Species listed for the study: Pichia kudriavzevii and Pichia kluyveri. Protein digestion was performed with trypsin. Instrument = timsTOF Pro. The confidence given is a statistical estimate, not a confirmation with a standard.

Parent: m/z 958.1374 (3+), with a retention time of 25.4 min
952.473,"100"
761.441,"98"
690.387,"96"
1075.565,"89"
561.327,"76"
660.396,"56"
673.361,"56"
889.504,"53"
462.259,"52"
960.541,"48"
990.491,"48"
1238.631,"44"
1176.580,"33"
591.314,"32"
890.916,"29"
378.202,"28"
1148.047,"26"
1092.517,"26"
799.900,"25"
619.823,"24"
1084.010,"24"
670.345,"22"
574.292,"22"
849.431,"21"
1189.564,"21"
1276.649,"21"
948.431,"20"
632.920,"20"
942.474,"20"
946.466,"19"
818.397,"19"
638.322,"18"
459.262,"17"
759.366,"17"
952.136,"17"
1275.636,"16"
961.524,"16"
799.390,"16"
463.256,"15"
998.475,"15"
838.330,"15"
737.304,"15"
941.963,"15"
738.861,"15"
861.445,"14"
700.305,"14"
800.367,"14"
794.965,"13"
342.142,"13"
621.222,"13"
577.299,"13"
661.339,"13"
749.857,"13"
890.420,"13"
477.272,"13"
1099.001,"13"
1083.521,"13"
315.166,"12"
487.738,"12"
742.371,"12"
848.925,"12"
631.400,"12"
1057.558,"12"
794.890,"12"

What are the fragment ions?
y4 (462.259) | y5 +V (561.327) | y6 +V (660.396) | y7 +T (761.441) | y8 +Q (889.504) | y9 +A (960.541) | y10 +D (1075.565) | y11 +Y (1238.631) | y11²⁺ (619.823) | y12²⁺ +T (670.345) | y14²⁺ +SG (742.371) | y15²⁺ +N (799.390) | y16²⁺ +V (848.925) | y17²⁺ +W (941.963) | b3 +IYT (378.202) | b4 +V (477.272) | b5 +N (591.314) | b6 +V (690.387) | b8 +GN (861.445) | b9 +E (990.491) | b10 +W (1176.580) | b11 +V (1275.636) | y10-H2O (1057.558) | y12-H2O²⁺ (661.339) | y20-NH3²⁺ (1083.521) | y22-H2O²⁺ (1189.564) | b4-H2O (459.262) | b5-NH3 (574.292) | b6-NH3 (673.361) | parent-H2O³⁺ (952.136) | parent-NH3³⁺ (952.473) | internal TVN (315.166) | y16²⁺+i (849.431) | b11+i (1276.649)

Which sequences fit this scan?
IYTVNVGNEWVNSGTYDAQTVVDTVK - confident

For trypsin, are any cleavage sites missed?
No.

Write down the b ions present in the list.
b3, b4, b5, b6, b8, b9, b10 and b11.

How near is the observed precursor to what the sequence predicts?
The error is -0.8 ppm relative to the theoretical m/z of 958.1382.

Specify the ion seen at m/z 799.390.
You are looking at y15²⁺ at m/z 799.390, which corresponds to the last 15 residues (NSGTYDAQTVVDTVK), charge 2+.